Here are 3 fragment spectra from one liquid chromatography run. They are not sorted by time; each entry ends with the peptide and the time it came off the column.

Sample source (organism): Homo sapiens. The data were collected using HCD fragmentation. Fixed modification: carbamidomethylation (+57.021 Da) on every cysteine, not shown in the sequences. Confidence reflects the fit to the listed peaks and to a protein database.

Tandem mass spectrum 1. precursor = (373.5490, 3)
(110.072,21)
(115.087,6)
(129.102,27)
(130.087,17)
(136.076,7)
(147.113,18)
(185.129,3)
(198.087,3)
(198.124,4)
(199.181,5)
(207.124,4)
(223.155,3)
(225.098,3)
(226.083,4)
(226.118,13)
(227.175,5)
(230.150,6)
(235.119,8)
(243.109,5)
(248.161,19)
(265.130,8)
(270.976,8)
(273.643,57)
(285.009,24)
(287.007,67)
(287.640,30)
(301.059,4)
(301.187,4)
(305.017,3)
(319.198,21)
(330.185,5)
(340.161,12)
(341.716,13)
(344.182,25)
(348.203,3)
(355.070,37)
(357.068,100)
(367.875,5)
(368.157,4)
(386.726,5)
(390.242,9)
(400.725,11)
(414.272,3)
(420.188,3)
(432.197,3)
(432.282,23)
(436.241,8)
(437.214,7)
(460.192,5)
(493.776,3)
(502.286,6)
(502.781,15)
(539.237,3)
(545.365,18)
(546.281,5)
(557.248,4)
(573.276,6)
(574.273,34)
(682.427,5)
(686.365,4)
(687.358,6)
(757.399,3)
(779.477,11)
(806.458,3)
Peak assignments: {"110.072": "Imm-H", "129.102": "y1-18", "130.087": "y1-17", "147.113": "y1", "185.129": "IA internal", "198.124": "a2", "199.181": "II-28 internal", "207.124": "PH-28 internal", "226.118": "b2", "227.175": "II internal", "230.150": "y2-18", "235.119": "PH internal", "243.109": "QN internal", "248.161": "y2", "287.640": "b5^2", "301.187": "y3-18", "319.198": "y3", "340.161": "b3", "341.716": "y6^2", "344.182": "b6^2", "348.203": "PHI internal", "367.875": "precursor-17^3", "390.242": "y7^2", "400.725": "b7^2", "414.272": "y4-18", "420.188": "b4-17", "432.282": "y4", "436.241": "b8^2", "437.214": "b4", "502.286": "y9-18^2", "502.781": "y9-17^2", "545.365": "y5", "546.281": "a5", "557.248": "b5-17", "574.273": "b5", "682.427": "y6", "687.358": "b6", "779.477": "y7"}
Match: PQNPHIIATK 0.99
Eluted at 29.0 min

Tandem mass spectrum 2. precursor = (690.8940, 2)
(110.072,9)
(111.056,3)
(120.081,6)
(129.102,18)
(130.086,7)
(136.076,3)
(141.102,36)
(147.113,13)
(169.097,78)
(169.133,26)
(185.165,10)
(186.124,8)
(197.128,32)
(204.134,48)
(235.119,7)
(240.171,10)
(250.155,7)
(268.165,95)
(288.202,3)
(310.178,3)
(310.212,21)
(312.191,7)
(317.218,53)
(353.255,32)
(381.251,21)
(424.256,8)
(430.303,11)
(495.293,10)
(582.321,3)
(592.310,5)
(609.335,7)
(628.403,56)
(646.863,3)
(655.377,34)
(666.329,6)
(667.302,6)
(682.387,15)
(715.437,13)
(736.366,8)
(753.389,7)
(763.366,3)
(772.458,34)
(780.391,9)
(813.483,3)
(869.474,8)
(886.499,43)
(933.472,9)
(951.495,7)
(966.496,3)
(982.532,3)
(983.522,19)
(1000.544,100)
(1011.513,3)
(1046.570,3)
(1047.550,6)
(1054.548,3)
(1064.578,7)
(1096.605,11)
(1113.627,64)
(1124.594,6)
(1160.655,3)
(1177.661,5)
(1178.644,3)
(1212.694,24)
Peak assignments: {"129.102": "y1-18", "130.086": "y1-17", "141.102": "a2", "147.113": "y1", "169.097": "b2", "169.133": "PV-28 internal", "186.124": "y2-18", "197.128": "PV internal", "204.134": "y2", "240.171": "a3", "250.155": "b3-18", "268.165": "b3", "310.212": "PVI internal", "312.191": "PTI internal", "317.218": "y3", "353.255": "a4", "381.251": "b4", "424.256": "PVIN internal", "430.303": "y4", "495.293": "b5", "592.310": "b6-17", "609.335": "b6", "628.403": "y6", "646.863": "y13-17^2", "655.377": "y13^2", "682.387": "precursor-17^2", "715.437": "y7", "736.366": "b8-17", "753.389": "b8", "772.458": "y8", "869.474": "y9-17", "886.499": "y9", "933.472": "b10-18", "951.495": "b10", "982.532": "y10-18", "983.522": "y10-17", "1000.544": "y10", "1046.570": "b11-18", "1047.550": "b11-17", "1064.578": "b11", "1096.605": "y11-17", "1113.627": "y11", "1177.661": "b12", "1212.694": "y12"}
Match: APVINNGSPTILGK 0.99
Eluted at 40.0 min

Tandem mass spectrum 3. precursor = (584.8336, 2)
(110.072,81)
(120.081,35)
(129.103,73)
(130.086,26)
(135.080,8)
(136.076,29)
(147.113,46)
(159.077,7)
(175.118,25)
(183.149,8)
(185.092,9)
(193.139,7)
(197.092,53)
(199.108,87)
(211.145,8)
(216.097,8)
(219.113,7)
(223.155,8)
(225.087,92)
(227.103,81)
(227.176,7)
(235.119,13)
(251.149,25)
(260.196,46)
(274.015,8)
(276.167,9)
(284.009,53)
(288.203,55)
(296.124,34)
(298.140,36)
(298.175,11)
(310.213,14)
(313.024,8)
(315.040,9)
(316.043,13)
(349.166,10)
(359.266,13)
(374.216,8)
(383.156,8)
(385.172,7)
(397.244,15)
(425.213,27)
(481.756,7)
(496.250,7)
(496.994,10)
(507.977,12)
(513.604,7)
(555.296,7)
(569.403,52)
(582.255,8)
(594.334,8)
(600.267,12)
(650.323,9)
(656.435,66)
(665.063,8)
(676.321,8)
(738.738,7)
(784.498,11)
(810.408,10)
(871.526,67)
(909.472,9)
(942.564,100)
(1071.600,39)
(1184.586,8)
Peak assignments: {"129.103": "y1-18", "130.086": "y1-17", "147.113": "y1", "159.077": "AS internal", "183.149": "PL-28 internal", "185.092": "SP internal", "199.108": "a2", "211.145": "PL internal", "216.097": "SQ internal", "227.103": "b2", "260.196": "y2", "298.140": "b3", "298.175": "SPL internal", "310.213": "PLV internal", "359.266": "y3", "385.172": "b4", "397.244": "SPLV internal", "569.403": "y5", "582.255": "b6-18", "600.267": "b6", "656.435": "y6", "784.498": "y7", "810.408": "b8", "871.526": "y8", "909.472": "b9", "942.564": "y9", "1071.600": "y10"}
Match: PEASQSPLVLK 0.99
Eluted at 41.9 min